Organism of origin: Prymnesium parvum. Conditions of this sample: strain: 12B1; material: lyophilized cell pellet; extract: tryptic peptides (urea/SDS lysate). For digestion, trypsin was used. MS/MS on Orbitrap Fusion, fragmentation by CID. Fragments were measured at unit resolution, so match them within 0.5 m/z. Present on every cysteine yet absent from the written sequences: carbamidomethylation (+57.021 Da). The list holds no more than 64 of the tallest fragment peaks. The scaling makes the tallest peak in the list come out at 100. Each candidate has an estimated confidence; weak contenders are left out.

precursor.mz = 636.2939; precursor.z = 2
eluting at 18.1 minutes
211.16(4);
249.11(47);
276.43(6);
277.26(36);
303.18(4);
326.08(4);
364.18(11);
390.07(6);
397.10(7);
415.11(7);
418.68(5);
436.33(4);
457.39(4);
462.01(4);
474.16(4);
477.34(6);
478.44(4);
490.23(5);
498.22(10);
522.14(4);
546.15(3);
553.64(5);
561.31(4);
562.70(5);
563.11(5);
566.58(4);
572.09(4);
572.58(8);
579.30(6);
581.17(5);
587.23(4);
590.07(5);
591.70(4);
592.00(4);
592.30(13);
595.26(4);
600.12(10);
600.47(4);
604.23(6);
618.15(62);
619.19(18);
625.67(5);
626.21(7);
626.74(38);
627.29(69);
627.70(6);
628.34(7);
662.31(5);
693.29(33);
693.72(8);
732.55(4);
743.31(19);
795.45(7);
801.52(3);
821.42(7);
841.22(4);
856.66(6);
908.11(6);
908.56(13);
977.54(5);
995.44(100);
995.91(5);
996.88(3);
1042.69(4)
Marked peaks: 477.34 y4+, 592.30 y5+, 693.29 y6+, 821.42 y7+, 908.56 y8+, 995.44 y9+, 498.22 y9++, 277.26 b2+, 364.18 b3+, 579.30 b5+, 795.45 b7+, 977.54 y9-H2O+, 561.31 b5-H2O+, 662.31 b6-H2O+, 249.11 a2+, 627.29 precursor-H2O++
Possible peptides:
* YISSQTDSNTR 0.99
PTMs: none
Molecular formula: C51H82N16O22
Calculated monoisotopic mass: 1270.5790 Da
Precursor error: -4.5 ppm
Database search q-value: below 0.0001
Species: Prymnesium parvum
Measured neutral mass: 1270.573 Da
Order taken from the database: Y1-I2, S8-R11